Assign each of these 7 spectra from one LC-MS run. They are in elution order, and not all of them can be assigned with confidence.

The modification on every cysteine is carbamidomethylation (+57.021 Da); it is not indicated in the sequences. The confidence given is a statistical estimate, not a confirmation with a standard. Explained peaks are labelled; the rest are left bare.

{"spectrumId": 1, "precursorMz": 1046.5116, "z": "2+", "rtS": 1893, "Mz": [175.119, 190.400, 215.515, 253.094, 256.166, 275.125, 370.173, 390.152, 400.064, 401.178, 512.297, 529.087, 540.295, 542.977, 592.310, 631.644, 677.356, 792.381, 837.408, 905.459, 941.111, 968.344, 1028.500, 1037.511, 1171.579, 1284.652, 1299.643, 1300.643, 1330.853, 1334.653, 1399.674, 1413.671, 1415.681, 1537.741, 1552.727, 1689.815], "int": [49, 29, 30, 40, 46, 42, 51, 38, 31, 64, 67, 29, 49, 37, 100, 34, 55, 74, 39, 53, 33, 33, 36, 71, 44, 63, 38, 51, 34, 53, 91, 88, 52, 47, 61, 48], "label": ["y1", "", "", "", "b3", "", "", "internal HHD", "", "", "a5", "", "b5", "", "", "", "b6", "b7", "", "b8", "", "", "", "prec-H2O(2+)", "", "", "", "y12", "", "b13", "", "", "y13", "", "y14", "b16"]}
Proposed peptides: {"IAAFHHDLSGVADQLNP(+15.99)DR": "30%"}

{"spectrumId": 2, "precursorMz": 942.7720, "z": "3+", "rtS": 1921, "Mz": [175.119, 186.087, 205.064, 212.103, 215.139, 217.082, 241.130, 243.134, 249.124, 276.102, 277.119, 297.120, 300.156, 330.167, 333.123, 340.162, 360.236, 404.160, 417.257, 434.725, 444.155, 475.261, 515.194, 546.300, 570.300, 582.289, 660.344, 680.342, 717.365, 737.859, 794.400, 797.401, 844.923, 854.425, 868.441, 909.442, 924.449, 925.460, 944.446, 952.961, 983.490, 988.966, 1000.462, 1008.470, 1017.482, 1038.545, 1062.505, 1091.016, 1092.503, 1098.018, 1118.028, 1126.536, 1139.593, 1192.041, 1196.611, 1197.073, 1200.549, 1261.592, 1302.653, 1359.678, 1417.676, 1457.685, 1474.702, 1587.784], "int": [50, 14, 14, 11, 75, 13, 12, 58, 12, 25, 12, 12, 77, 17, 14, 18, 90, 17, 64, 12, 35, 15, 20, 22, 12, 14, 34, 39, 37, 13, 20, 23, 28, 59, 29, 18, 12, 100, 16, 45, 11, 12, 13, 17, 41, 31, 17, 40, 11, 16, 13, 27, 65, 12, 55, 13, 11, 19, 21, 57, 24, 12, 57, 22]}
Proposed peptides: unassigned

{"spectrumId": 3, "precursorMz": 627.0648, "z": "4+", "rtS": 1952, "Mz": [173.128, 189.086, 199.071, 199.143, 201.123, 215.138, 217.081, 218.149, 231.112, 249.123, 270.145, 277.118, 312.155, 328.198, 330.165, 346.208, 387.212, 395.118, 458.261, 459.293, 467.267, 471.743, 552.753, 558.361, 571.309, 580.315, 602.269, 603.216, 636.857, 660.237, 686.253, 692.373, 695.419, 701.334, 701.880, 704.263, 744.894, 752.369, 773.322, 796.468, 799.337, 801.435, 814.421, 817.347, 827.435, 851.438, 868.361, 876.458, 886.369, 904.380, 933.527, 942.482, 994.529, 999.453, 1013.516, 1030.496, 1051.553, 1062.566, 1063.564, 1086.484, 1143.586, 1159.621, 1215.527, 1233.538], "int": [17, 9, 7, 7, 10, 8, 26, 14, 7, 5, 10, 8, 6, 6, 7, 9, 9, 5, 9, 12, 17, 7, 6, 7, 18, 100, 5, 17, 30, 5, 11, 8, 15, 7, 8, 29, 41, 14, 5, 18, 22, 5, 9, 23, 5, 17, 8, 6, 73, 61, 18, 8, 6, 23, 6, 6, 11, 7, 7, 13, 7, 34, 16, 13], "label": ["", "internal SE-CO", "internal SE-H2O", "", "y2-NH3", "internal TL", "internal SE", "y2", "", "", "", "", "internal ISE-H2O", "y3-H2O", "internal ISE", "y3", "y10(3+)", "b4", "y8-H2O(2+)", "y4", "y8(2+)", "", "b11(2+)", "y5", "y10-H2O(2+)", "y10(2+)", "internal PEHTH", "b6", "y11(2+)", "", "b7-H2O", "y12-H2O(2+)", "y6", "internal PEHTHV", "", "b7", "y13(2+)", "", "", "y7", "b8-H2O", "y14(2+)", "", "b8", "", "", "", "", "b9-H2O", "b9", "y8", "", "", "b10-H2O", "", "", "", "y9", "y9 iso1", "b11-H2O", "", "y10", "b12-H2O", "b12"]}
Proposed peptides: {"GGEEAHTLSISELPEHTHVLQAK and a sodium ion in place of a proton (+21.982 Da), position not fixed by the fragments": "90%"}

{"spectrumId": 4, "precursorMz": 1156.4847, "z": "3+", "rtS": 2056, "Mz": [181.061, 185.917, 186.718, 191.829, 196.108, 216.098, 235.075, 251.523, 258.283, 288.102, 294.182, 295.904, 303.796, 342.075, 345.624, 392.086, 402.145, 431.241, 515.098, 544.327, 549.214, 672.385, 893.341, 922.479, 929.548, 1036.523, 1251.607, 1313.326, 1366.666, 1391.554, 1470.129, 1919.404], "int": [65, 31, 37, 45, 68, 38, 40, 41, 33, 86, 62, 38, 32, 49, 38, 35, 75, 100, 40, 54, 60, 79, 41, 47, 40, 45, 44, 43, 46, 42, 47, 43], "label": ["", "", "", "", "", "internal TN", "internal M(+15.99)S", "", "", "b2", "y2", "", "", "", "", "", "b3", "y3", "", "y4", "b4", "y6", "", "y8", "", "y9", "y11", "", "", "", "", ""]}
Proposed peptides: {"(+42.01)-NMNFTNANNSSTVM(+15.99)SDAEDDNTNSYGALHFK": "40%"}

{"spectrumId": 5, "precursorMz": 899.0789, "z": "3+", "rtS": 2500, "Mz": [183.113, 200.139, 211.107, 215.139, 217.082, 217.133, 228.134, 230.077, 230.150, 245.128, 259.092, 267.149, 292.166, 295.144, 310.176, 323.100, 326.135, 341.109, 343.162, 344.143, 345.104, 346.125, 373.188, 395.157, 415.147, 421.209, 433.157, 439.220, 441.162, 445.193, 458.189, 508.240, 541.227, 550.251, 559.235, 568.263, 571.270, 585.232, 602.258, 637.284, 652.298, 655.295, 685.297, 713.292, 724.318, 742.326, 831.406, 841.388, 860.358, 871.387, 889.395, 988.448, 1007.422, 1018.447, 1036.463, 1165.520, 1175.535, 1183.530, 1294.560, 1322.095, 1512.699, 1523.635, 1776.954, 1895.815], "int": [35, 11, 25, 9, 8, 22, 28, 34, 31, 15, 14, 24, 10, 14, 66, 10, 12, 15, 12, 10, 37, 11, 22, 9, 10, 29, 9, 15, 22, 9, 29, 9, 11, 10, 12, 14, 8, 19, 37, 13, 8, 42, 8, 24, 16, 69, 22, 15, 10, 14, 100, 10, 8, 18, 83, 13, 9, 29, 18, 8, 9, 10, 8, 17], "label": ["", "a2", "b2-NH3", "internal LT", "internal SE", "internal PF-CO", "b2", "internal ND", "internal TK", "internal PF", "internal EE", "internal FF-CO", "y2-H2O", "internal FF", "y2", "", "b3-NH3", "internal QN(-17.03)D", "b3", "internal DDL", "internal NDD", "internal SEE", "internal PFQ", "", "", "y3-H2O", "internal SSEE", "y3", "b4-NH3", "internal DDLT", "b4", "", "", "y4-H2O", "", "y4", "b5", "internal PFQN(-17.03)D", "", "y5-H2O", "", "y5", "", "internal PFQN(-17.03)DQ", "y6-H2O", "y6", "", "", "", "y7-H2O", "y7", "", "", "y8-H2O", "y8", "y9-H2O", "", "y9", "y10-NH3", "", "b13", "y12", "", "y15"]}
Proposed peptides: {"LNDDLTKPFQN(-17.03)DQFFFSSEEYK": "50%", "LNDDLTKPFQNDQ(-17.03)FFFSSEEYK": "20%"}

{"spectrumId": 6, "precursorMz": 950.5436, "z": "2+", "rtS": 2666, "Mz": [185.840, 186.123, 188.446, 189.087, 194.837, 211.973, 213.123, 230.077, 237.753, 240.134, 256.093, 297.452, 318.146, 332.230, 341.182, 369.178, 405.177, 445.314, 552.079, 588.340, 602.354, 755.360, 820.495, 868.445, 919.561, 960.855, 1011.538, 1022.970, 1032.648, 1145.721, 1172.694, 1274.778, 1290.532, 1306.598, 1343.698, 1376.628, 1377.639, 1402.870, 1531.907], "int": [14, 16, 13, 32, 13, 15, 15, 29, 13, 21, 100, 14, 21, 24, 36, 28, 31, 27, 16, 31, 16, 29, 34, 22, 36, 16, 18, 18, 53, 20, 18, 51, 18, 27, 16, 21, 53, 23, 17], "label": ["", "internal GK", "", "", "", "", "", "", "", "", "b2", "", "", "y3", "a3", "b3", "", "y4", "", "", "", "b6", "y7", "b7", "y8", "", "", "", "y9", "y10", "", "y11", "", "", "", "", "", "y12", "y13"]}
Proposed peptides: {"(+26.02)-NDLEKEIIVFDILGKK": "85%"}

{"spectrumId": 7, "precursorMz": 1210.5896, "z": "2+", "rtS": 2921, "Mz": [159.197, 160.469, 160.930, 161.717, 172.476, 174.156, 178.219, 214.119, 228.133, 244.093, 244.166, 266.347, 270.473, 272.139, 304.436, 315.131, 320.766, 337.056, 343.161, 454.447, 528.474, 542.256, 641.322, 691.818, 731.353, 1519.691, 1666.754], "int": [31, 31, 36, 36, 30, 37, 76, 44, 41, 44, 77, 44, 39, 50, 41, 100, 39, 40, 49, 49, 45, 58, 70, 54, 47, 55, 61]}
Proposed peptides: unknown

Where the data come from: Sample source (organism): Flavobacterium johnsoniae UW101. The sample: strain: UW101; extract: SDS-PAGE gel bands, trypsin digest. Protease: trypsin. Spectrometer: Orbitrap Fusion Lumos.